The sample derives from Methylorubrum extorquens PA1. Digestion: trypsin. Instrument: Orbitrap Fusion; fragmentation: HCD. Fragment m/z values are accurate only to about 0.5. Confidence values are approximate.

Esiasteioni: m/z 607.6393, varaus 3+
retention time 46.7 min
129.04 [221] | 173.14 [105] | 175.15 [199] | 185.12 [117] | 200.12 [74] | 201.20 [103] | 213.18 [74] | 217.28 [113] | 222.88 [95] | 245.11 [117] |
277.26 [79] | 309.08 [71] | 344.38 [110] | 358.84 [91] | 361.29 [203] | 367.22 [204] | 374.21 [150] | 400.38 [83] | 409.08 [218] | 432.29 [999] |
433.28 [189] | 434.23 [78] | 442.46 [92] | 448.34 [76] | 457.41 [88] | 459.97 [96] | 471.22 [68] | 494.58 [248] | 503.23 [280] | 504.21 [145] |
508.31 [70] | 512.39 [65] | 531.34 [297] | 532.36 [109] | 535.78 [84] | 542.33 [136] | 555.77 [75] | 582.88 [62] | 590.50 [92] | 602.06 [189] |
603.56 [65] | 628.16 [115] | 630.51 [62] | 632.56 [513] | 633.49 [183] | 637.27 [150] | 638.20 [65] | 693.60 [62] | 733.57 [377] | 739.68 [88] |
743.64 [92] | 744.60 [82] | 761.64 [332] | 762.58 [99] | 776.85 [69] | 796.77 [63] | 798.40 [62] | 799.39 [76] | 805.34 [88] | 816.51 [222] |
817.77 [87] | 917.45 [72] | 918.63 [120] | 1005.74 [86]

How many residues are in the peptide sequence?
Residues: 17.

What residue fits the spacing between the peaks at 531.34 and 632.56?
Gap: 101.22 | Match: threonine (T) | Residue mass: 101.05

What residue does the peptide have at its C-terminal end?
Residue: arginine (R).

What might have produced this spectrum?
AKIESGETPFETVAADR (prob. 0.99)

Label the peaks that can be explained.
{"175.15": "y1", "200.12": "b2", "361.29": "y3", "409.08": "b8^2", "432.29": "y4", "433.28": "y4 iso1", "442.46": "b4", "448.34": "b9-H2O^2", "457.41": "b9^2", "503.23": "y9^2", "512.39": "b5-NH3", "531.34": "y5", "532.36": "y5 iso1", "602.06": "parent-H2O^3", "632.56": "y6", "633.49": "y6 iso1", "761.64": "y7", "762.58": "y7 iso1", "798.40": "b8-H2O", "799.39": "b8-NH3", "816.51": "b8"}

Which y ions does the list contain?
y1, y3, y4, y5, y6, y7 and y9.

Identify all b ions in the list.
b2, b4, b8 and b9.

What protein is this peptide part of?
Parvulin-like PPIase (KEC54_26695, A0AAX3WEU1), residues 291 to 307 (other genes whose proteins hold it: 2).

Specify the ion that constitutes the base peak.
m/z 432.29, ion y4, the last 4 residues (AADR), charge 1+.